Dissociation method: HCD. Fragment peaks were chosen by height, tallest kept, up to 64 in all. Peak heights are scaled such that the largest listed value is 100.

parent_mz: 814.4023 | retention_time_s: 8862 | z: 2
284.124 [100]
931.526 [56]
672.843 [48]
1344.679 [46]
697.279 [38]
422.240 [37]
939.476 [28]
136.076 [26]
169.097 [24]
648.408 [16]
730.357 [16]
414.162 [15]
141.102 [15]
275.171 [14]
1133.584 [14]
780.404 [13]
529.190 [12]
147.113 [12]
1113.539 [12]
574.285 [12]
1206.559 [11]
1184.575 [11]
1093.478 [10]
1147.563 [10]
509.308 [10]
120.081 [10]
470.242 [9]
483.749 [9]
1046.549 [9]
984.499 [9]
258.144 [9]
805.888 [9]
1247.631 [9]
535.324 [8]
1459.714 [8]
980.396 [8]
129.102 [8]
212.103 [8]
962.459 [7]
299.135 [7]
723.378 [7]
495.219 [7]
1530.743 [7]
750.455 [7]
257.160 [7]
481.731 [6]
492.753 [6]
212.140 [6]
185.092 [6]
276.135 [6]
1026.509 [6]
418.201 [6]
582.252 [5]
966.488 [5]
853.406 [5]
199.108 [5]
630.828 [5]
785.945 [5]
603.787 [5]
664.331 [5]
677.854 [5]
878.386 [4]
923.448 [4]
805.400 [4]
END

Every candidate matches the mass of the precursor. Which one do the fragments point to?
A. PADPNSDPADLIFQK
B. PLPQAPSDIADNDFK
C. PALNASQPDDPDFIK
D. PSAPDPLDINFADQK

A: PADPNSDPADLIFQK. Compare the matched b and y ions: 22 for A, 2 for B, 5 for C and 4 for D.

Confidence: firm
Annotation: 120.081 (imm F); 129.102 (y1-H2O); 141.102 (a2); 147.113 (y1); 169.097 (b2); 212.103 (int(PN)); 257.160 (y2-H2O); 258.144 (y2-NH3); 275.171 (y2); 276.135 (int(FQ)); 284.124 (b3); 299.135 (int(PNS)); 414.162 (int(DPNS)); 422.240 (y3); 495.219 (b5); 535.324 (y4); 582.252 (b6); 648.408 (y5); 664.331 (y12-NH3++); 672.843 (y12++); 697.279 (b7); 730.357 (y13++); 805.400 (p-H2O++); 805.888 (p-NH3++); 931.526 (y8); 980.396 (b10); 1046.549 (y9); 1093.478 (b11); 1133.584 (y10); 1206.559 (b12); 1247.631 (y11); 1344.679 (y12); 1459.714 (y13); 1530.743 (y14)